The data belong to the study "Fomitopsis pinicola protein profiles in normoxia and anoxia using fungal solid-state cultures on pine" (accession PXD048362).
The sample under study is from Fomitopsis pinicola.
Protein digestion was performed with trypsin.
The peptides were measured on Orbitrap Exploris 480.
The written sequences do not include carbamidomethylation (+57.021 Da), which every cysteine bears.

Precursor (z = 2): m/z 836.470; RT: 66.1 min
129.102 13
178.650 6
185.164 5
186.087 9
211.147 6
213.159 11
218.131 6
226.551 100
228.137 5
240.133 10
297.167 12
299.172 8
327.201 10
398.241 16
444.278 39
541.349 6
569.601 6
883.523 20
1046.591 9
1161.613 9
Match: VLNALDYPAATVPVTK (probable, 90%)
PTMs: none
Monoisotopic mass: 1670.9243 Da
Explained intensity: 49%
Bonds covered: 7 of 15
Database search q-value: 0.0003
Protein match: Amidase domain-containing protein (FOMPIDRAFT_1045800, S8FTI5)
Residues: 477-492
Stretches of unproven order: V1-L2, P8-V12, P13-K16
Fragment matches: y(1)-H2O at 129.102 | a(2) at 185.164 | b(2) at 213.159 | int(PAA) at 240.133 | int(LNA) at 299.172 | b(3) at 327.201 | b(4) at 398.241 | y(4) at 444.278 | y(9) at 883.523 | y(10) at 1046.591 | y(11) at 1161.613